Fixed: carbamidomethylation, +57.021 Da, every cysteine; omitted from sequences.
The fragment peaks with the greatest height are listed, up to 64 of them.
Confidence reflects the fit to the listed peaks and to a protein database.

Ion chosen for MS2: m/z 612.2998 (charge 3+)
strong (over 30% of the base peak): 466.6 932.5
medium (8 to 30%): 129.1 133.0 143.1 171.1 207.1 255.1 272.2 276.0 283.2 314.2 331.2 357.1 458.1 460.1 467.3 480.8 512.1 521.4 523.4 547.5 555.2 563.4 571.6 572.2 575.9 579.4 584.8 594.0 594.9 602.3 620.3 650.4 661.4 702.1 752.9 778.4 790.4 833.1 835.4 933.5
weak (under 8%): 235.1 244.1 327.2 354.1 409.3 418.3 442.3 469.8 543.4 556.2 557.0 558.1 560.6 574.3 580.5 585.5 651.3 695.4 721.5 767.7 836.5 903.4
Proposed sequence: VACDGATDIPGGAALGHPR
Assignment confidence: 99%
Mods: only the fixed ones | Chemical formula: C76H123N25O26S | Calculated monoisotopic mass: 1833.8792 Da | Error: -0.9 ppm | Intensity explained: 54% | Cleavages seen: 13 of 18 | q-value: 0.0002 | Precursor neutral mass: 1833.878 Da | Order not fixed by the main ion series: V1-A2, G5-A6, T7-D8, L15-G16, P18-R19
What each peak is: a2 at 143.1, b2 at 171.1, y2-17 at 255.1, y2 at 272.2, b3 at 331.2, y3 at 409.3, y10(2+) at 466.6, y11(2+) at 523.4, b6 at 574.3, y5 at 579.4, y5 13C at 580.5, y6 at 650.4, y6 13C at 651.3, y15(2+) at 695.4, y7 at 721.5, y16(2+) at 752.9, y8 at 778.4, b8 at 790.4, y17(2+) at 833.1, y9 at 835.4, y9 13C at 836.5, b9 at 903.4, y10 at 932.5, y10 13C at 933.5

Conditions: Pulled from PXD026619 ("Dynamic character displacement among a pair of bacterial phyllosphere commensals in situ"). The study covers Rhizobium sp. Leaf68 and Sphingomonas sp. Leaf257. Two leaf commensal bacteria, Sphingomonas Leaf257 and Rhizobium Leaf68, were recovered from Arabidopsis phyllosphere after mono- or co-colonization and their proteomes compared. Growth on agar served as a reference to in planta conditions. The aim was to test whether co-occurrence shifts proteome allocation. Enzyme: trypsin. The instrument was Orbitrap Fusion, and the fragmentation method was HCD. Fragment m/z values are accurate only to about 0.5.